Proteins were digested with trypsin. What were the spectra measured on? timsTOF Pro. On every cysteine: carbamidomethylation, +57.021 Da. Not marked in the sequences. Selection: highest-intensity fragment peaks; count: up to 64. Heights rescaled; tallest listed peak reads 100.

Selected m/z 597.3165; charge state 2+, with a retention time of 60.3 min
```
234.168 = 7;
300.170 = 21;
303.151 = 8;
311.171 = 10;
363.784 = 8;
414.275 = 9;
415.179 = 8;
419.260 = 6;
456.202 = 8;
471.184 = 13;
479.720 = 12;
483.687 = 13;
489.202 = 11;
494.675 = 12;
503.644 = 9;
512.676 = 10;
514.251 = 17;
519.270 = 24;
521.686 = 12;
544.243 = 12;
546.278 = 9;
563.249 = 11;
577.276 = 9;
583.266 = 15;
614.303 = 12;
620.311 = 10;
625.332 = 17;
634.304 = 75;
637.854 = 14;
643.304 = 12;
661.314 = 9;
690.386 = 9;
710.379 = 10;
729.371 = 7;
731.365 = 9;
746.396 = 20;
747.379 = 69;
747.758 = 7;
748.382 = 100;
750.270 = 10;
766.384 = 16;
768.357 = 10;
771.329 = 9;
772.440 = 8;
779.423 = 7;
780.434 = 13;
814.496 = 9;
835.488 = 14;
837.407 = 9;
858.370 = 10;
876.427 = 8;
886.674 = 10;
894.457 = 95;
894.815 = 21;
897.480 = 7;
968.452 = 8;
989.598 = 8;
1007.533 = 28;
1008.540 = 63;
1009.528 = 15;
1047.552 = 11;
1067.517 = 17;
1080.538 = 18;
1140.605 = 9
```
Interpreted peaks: 519.270 (y5), 634.304 (y6), 747.379 (y7), 894.457 (y8), 1007.533 (y9), 746.396 (b7), 1047.552 (b10), 729.371 (y7-H2O), 876.427 (y8-H2O), 415.179 (int(IDAD))
Suggested sequence: SVLFIDADVSK
Match confidence: 99%
Other possibilities: none close
PTMs: none
Calculated monoisotopic mass: 1192.6340 Da
Precursor error: -13.0 ppm
Explained intensity: 32%
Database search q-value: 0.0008
Order not fixed by the main ion series: S1-V2, D8-S10